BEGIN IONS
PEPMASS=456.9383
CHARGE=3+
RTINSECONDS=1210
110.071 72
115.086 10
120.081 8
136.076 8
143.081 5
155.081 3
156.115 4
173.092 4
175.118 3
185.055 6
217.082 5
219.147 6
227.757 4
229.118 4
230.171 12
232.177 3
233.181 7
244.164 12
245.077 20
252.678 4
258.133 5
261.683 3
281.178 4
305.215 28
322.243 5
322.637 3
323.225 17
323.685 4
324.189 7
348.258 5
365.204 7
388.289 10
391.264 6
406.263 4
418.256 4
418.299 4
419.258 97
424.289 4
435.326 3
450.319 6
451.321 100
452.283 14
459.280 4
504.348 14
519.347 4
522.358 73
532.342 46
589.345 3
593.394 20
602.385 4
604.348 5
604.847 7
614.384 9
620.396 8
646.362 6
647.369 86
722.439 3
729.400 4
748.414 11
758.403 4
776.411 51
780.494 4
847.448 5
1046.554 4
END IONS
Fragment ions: 451.321: y1 +K[TMTpro]; 522.358: y2 +A; 261.683: y2++; 593.394: y3 +A; 722.439: y4 +E; 419.258: b1 +[TMTpro]-N; 532.342: b2 +I; 647.369: b3 +D; 776.411: b4 +E; 847.448: b5 +A; 758.403: b4-H2O; 391.264: a1; 504.348: a2; 748.414: a4; 115.086: internal AA-CO; 143.081: internal AA; 217.082: internal DE-CO; 229.118: internal ID; 245.077: internal DE; 305.215: cleaved tag
Candidates, best first:
1) [TMTpro]-NIDEAAK[TMTpro] - secure
Calculated monoisotopic mass: 1367.7906 Da
Precursor mass error: +1.8 ppm
Protein match: Glycylpeptide N-tetradecanoyltransferase 2 (NMT2, O60551)
Residues: 110-116
Precursor neutral mass: 1367.793 Da
Stretches of unproven order: none

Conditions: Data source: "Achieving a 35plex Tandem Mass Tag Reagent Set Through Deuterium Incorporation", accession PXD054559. Taxonomy: Homo sapiens. Recorded for this sample: material: cells. Protease: trypsin. The fragmentation method was HCD.